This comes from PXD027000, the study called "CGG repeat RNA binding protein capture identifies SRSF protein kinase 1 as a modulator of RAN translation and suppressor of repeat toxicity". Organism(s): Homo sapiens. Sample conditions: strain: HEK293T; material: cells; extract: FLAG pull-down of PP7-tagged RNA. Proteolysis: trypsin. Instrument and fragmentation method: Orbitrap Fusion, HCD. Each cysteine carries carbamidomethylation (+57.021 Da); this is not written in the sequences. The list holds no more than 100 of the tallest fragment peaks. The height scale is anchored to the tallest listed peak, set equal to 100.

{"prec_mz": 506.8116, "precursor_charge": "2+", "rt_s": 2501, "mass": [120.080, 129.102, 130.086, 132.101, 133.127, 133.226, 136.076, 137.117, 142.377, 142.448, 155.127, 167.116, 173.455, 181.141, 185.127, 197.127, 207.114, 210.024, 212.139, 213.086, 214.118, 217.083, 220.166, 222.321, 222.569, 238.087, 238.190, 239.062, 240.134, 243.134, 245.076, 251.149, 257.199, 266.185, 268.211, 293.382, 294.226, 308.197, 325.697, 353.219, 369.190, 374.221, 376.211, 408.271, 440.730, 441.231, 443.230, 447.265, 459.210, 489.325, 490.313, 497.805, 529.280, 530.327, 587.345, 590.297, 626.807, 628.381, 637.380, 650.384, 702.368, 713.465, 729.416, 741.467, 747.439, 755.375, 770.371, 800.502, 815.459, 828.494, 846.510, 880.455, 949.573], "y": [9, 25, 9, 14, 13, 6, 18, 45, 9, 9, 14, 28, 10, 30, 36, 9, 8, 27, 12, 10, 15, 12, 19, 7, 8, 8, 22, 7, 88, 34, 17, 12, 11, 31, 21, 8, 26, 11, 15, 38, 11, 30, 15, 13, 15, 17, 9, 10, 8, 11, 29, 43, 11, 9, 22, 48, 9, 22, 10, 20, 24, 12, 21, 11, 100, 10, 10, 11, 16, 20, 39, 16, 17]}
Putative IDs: {"R[+10.0083]VPPPALSR[+10.0083]": "99%"}
Mods: a heavy SILAC label on R1 and a heavy SILAC label on R9
Precursor mass error: -0.6 ppm
Matched intensity: 31%
Organism: Homo sapiens
Precursor neutral mass: 1011.609 Da
Order taken from the database: P4-A6
Fragment ions:
y_1-H2O: 167.116
y_1: 185.127
a_2: 238.190
b_2: 266.185
y_6(2+): 325.697
y_7(2+): 374.221
prec-H2O(2+): 497.805
b_6: 628.381
y_6: 650.384
a_7: 713.465
b_7: 741.467
y_7: 747.439
a_8: 800.502
b_8: 828.494
y_8: 846.510